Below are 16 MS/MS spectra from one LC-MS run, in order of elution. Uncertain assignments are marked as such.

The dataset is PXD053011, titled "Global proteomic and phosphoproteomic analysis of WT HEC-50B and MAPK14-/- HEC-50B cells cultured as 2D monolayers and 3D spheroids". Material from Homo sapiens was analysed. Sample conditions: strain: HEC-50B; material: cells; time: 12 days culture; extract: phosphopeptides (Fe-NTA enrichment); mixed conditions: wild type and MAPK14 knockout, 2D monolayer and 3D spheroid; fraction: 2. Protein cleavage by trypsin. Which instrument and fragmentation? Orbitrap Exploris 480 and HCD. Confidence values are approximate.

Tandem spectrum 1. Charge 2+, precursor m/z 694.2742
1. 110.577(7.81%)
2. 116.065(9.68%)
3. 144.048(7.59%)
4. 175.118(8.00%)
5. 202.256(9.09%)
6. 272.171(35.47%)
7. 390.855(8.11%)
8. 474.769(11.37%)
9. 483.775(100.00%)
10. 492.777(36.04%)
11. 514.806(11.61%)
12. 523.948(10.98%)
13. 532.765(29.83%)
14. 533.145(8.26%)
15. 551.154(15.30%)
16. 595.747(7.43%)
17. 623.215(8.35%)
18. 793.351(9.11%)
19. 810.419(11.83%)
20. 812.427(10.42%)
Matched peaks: -
Ranking: no peptide assigned
Neutral mass: 1386.534 Da

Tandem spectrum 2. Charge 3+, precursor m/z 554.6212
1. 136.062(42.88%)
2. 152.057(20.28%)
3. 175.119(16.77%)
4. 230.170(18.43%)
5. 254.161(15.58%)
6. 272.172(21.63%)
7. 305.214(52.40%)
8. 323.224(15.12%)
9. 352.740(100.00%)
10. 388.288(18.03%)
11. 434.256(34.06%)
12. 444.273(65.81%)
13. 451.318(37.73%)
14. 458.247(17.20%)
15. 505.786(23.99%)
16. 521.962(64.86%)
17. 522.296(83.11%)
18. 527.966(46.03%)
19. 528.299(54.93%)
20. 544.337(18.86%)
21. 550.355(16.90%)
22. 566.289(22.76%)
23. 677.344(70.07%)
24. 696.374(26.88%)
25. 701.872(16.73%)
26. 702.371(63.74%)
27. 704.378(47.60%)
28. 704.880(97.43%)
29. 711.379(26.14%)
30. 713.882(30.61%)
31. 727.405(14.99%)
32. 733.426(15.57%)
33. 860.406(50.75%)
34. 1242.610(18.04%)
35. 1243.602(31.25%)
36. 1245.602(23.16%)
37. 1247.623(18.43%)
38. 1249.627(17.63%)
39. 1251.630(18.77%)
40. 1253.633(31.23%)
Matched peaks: 352.74 = y3 2+, 522.30 = p-H3PO4 3+ isotope, 677.34 = b3, 444.27 = y5-H3PO4 2+, 521.96 = p-H3PO4 3+, 305.21 = intact tag, 860.41 = b5-H3PO4, 451.32 = y1, 434.26 = b1
Ranking:
- (tmtpro)-EQDNS(ph)PRK(tmtpro), tentative, 50%
- anything else, tentative, 50%
Neutral mass: 1660.842 Da

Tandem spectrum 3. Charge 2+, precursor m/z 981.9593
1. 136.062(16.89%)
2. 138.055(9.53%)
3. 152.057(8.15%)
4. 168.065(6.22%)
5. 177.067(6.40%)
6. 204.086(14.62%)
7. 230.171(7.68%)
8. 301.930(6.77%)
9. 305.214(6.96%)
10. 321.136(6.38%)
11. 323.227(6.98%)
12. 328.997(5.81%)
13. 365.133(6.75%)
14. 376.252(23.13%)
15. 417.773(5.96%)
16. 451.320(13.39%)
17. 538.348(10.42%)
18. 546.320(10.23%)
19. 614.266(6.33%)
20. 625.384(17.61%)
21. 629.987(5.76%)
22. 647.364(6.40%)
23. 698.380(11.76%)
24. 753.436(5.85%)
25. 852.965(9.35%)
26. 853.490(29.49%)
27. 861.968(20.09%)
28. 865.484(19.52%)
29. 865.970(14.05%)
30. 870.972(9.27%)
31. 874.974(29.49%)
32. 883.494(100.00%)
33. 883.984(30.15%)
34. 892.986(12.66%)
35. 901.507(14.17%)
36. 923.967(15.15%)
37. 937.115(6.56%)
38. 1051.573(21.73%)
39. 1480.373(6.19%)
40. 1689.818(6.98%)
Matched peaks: 376.25 = b1, 1051.57 = y7, 625.38 = y3, 451.32 = y1, 538.35 = y2, 546.32 = b3-H3PO4, 305.21 = intact tag, 647.36 = b4-H3PO4, 753.44 = y4
Ranking:
- (tmtpro)-ATS(ph)TS(ph)PNSQSSK(tmtpro), fair, 65%
- (tmtpro)-AT(ph)STS(ph)PNSQSSK(tmtpro), speculative, 15%
- (tmtpro)-ATST(ph)S(ph)PNSQSSK(tmtpro), speculative, 15%
Neutral mass: 1961.904 Da

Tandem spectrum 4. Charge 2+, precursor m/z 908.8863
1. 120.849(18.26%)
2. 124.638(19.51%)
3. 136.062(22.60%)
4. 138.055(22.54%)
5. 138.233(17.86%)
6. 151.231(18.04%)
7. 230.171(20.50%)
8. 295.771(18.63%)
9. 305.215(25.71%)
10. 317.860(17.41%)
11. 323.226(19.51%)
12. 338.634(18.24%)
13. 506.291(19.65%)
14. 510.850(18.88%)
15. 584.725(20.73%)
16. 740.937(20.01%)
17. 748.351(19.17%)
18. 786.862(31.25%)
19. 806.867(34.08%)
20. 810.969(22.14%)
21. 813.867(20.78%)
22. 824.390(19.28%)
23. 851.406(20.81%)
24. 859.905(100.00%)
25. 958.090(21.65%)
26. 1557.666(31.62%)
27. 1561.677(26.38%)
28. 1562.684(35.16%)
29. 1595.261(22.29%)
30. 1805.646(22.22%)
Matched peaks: -
Ranking: no peptide assigned
Neutral mass: 1815.758 Da

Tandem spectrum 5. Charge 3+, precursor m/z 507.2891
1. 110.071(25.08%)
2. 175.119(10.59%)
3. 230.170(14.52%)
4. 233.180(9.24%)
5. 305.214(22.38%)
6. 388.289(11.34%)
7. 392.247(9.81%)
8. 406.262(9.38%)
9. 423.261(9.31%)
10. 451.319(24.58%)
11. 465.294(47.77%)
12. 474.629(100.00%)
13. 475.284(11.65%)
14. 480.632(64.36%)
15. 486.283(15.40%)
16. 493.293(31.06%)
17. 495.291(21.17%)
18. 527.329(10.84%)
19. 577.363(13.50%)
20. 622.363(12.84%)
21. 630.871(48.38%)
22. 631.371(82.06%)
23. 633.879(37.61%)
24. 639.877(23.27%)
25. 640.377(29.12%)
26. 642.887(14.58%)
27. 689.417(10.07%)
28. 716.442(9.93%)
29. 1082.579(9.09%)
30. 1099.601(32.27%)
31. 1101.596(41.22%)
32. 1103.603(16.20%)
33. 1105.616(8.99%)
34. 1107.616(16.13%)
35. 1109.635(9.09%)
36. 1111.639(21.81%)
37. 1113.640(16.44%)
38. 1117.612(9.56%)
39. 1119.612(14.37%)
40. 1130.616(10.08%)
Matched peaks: 474.63 = p-H3PO4 3+, 465.29 = a2, 493.29 = b2, 451.32 = y1, 305.21 = intact tag, 486.28 = b7-H3PO4 2+, 577.36 = y3-H3PO4, 475.28 = b2-H2O, 689.42 = b4, 406.26 = b1, 423.26 = b5 2+
Ranking:
- (tmtpro)-TSPVRGS(ph)K(tmtpro), good, 85%
- anything else, speculative, 15%
Modified residues: a TMTpro tag on the N-terminus, phosphorylation on S7 and a TMTpro tag on K8 | Theoretical neutral mass: 1518.8416 Da | Neutral mass: 1518.845 Da | Stretches of unproven order: P3-V4, G6-S7

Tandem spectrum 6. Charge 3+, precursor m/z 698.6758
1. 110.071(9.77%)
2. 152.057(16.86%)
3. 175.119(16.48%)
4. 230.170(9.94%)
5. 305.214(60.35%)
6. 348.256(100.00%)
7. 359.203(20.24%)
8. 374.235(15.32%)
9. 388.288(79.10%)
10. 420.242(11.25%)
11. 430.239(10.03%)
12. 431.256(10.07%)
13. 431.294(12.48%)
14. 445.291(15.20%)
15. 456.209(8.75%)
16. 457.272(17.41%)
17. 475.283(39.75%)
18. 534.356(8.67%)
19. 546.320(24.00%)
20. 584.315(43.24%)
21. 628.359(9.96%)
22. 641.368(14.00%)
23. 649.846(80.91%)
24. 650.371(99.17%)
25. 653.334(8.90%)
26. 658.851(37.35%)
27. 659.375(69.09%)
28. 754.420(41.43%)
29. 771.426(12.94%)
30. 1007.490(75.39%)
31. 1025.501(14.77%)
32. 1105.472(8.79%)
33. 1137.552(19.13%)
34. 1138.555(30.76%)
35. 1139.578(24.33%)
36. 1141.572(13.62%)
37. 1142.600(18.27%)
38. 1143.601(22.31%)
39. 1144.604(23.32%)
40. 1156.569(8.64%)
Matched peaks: 305.21 = intact tag, 359.20 = y3, 175.12 = y1, 430.24 = y4, 110.07 = H immonium
Ranking:
- (tmtpro)-S(ph)SSHSSRSPNPRASPR, tentative, 40%
- (tmtpro)-SSSHSSRS(ph)PNPRASPR, speculative, 5%
- (tmtpro)-SSS(ph)HSSRSPNPRASPR, speculative, 5%
- anything else, tentative, 50%
Neutral mass: 2093.006 Da

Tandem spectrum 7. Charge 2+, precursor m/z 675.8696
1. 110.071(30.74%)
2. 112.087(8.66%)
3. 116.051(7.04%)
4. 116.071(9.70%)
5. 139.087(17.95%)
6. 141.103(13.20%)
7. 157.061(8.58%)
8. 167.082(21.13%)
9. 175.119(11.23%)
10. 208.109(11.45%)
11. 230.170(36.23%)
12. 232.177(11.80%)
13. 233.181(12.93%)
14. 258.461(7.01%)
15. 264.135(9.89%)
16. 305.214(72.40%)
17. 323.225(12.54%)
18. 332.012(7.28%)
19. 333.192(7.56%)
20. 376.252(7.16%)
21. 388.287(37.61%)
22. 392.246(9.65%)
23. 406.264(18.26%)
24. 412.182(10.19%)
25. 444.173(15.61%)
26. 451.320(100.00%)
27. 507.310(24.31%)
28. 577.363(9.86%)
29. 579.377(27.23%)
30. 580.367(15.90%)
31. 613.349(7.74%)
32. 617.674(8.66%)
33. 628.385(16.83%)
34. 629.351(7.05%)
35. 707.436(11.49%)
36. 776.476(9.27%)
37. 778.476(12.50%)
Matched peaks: -
Ranking: no confident match
Neutral mass: 1349.725 Da

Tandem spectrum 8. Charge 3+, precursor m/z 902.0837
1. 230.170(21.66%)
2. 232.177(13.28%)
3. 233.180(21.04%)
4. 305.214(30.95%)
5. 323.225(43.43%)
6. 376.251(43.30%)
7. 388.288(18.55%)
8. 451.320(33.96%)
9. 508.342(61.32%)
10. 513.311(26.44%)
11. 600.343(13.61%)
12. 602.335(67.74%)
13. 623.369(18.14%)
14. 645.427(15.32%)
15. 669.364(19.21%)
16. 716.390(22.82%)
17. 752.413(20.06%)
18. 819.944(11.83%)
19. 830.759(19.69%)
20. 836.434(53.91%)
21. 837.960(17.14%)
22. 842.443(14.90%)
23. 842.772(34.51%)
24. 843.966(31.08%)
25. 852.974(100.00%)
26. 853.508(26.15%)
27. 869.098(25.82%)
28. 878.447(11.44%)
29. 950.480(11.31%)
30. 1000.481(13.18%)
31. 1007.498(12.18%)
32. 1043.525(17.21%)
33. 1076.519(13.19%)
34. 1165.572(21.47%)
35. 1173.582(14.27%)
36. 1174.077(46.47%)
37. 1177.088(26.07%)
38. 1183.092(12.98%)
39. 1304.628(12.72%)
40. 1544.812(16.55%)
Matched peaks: -
Ranking: no reliable match
Neutral mass: 2703.229 Da

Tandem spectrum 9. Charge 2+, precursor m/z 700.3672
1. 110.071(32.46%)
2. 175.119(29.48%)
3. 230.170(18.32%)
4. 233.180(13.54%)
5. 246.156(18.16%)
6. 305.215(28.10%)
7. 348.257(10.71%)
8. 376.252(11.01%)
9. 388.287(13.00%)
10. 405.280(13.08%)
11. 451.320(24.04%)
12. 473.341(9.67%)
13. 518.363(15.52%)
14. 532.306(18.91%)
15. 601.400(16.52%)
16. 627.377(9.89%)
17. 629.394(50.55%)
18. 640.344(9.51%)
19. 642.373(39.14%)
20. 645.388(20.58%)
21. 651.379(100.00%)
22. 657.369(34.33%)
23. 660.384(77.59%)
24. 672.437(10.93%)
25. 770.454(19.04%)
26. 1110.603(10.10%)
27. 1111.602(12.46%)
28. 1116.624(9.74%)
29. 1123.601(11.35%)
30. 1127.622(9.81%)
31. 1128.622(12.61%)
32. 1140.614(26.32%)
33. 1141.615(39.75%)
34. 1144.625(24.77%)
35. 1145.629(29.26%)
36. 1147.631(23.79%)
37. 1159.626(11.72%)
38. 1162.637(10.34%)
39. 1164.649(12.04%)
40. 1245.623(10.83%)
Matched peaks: 651.38 = p-H3PO4 2+, 657.37 = y6, 175.12 = y1, 305.22 = intact tag, 645.39 = b4-H3PO4, 770.45 = y7, 532.31 = b3-H3PO4, 1128.62 = b9-H3PO4 isotope, 376.25 = b1, 348.26 = a1, 1127.62 = b9-H3PO4, 640.34 = y6-NH3
Ranking:
- (tmtpro)-ASS(ph)LPGSLQR, fair, 65%
- (tmtpro)-AS(ph)SLPGSLQR, speculative, 20%
- anything else, speculative, 15%
Neutral mass: 1398.720 Da

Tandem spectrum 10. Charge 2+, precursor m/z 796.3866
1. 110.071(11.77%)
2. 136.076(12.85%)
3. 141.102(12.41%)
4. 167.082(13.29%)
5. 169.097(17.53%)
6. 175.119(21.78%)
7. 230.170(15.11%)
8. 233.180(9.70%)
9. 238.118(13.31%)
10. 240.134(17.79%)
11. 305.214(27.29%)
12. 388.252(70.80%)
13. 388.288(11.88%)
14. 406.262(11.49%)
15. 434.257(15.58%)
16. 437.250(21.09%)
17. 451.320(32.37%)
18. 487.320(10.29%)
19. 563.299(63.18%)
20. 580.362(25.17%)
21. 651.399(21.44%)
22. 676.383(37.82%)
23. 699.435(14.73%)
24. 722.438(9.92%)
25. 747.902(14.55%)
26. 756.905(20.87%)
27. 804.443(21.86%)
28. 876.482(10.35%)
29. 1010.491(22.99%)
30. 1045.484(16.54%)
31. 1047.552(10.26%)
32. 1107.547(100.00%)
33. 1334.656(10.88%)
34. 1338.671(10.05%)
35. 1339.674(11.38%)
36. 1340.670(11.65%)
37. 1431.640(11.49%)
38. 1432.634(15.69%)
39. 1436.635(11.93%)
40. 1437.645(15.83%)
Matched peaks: -
Ranking: unassigned
Neutral mass: 1590.759 Da

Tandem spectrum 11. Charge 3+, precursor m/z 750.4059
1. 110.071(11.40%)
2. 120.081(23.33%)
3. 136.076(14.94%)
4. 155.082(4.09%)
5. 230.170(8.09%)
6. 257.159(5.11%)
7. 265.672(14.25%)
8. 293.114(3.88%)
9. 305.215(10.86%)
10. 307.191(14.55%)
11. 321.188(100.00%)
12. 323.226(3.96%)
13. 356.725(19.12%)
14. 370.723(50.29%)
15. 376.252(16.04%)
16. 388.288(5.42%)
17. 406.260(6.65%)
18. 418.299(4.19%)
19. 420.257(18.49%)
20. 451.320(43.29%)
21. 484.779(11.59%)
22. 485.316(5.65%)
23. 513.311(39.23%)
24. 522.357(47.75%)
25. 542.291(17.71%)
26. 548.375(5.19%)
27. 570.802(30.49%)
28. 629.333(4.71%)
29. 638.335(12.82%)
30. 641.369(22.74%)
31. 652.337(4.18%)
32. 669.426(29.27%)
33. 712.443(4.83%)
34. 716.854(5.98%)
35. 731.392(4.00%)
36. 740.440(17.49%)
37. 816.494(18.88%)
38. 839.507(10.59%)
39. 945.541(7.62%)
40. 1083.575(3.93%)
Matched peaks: 321.19 = b3 2+, 370.72 = b4 2+, 522.36 = y2, 451.32 = y1, 513.31 = b2, 570.80 = b8 2+, 669.43 = y3, 120.08 = F immonium, 641.37 = b3, 816.49 = y4, 420.26 = b5 2+, 542.29 = b7 2+, 740.44 = b4, 376.25 = b1, 136.08 = Y immonium, 484.78 = b6 2+, 110.07 = H immonium, 305.22 = intact tag, 839.51 = b5, 945.54 = y5, 716.85 = b10 2+, 485.32 = a2, 257.16 = b2 2+, 712.44 = a4, 652.34 = b9 2+, 1083.58 = b7, 293.11 = int. YE
Ranking:
- (tmtpro)-AHQVVEDGYEFFAK(tmtpro) isolated at M+1, good, 90%
Modified residues: a TMTpro tag on the N-terminus and a TMTpro tag on K14 | Theoretical neutral mass: 2247.1821 Da | Neutral mass: 2248.196 Da (M+1 peak) | Stretches of unproven order: none

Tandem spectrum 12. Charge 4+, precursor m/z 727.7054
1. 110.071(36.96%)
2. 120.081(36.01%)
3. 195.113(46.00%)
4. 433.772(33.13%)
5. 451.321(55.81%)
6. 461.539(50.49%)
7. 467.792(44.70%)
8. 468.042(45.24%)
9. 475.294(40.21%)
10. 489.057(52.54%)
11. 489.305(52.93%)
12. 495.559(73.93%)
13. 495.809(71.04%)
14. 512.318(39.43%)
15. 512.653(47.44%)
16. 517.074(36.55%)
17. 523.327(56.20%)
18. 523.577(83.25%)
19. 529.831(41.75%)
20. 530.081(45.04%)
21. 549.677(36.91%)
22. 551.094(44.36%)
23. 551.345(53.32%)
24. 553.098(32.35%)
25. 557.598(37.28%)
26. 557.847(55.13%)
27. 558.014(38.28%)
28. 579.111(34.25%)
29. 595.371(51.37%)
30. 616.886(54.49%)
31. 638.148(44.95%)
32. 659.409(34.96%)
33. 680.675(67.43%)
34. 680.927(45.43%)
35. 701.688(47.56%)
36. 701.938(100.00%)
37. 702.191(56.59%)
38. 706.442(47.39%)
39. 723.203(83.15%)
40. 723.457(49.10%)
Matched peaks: -
Ranking: not identified
Neutral mass: 2906.792 Da

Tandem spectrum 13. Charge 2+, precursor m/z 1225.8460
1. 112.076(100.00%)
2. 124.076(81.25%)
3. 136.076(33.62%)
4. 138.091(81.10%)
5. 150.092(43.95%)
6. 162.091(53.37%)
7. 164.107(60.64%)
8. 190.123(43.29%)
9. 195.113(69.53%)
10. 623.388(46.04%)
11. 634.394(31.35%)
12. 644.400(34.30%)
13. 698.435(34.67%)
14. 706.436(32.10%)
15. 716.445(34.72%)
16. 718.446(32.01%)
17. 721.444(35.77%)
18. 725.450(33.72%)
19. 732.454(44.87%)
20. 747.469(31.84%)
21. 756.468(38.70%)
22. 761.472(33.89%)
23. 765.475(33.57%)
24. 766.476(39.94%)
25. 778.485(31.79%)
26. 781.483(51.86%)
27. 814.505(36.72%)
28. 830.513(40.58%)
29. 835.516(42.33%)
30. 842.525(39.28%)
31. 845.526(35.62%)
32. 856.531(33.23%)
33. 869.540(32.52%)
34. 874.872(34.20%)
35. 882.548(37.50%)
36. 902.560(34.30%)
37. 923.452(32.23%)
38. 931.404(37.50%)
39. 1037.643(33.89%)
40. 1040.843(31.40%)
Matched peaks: -
Ranking: no reliable match
Neutral mass: 2449.677 Da

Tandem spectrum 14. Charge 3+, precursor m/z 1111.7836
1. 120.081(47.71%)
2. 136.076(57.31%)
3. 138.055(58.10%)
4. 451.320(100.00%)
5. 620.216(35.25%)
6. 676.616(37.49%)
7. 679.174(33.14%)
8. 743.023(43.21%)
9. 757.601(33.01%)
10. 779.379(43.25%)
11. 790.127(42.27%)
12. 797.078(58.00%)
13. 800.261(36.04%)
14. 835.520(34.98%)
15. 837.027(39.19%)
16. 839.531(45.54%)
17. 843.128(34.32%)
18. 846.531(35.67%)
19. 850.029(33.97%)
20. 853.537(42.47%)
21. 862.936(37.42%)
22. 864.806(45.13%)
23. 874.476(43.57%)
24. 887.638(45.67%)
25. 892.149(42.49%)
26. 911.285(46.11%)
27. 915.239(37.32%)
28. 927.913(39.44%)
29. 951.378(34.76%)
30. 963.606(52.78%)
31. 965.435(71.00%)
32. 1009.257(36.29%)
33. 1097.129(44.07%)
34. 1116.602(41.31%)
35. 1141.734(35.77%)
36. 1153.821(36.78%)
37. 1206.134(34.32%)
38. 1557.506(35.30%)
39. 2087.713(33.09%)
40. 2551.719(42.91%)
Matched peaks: -
Ranking: no peptide assigned
Neutral mass: 3332.329 Da

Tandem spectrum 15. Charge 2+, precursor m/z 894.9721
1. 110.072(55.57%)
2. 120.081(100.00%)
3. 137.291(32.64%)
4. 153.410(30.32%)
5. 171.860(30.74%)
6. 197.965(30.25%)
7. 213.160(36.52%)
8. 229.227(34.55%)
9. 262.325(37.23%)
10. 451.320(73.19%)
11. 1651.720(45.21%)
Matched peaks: -
Ranking: unknown
Neutral mass: 1787.930 Da

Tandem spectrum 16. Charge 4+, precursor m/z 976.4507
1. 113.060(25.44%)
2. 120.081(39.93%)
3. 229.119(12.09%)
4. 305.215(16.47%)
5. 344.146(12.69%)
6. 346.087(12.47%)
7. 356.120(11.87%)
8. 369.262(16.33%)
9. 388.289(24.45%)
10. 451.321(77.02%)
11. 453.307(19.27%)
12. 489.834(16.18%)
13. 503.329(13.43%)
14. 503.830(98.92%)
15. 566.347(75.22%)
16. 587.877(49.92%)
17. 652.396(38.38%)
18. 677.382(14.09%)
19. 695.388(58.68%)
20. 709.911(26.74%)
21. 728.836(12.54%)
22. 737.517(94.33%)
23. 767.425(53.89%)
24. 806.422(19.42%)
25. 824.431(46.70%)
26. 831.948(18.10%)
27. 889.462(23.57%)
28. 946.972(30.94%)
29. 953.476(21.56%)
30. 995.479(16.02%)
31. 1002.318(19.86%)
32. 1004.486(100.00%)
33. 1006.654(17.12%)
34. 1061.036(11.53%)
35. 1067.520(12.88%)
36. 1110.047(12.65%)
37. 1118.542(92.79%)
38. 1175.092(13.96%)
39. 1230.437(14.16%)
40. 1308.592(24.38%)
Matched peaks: -
Ranking: unidentified
Neutral mass: 3901.774 Da